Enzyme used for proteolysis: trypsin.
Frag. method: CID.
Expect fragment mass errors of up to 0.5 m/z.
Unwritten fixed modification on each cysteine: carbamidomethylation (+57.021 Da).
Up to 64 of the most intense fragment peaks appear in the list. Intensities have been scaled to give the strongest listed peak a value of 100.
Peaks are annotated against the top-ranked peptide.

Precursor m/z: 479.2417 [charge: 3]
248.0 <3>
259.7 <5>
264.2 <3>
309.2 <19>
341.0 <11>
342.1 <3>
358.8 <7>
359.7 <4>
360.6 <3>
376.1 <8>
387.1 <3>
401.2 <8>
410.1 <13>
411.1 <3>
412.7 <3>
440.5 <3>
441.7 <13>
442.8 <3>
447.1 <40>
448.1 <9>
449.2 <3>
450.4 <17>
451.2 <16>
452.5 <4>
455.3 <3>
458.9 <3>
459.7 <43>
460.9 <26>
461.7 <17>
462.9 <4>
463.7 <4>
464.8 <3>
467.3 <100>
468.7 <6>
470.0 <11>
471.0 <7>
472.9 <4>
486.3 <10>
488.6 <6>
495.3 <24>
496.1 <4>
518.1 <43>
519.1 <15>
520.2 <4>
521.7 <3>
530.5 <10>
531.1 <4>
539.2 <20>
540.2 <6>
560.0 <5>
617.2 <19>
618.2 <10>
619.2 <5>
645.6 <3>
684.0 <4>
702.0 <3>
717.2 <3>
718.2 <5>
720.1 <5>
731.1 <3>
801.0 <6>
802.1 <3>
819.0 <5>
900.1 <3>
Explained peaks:
248.0  y2 +TK
376.1  y3 +Q
447.1  y4 +A
518.1  y5 +A
617.2  y6 +V
309.2  y6(2+)
488.6  y9(2+) +MEV
539.2  y10(2+) +T
720.1  b7
819.0  b8 +V
410.1  b8(2+)
459.7  b9(2+) +V
495.3  b10(2+) +A
341.0  b4-H2O
486.3  b10-H2O(2+)
448.1  y4 isotope
519.1  y5 isotope
Potential peptides:
1) EAGTTMEVVAAQTK (prob. 99%)
Mods: none | Intensity explained: 44% | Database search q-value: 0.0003 | Observed mass: 1434.703 Da | Order not fixed by the main ion series: E1-T4, M6-E7, T13-K14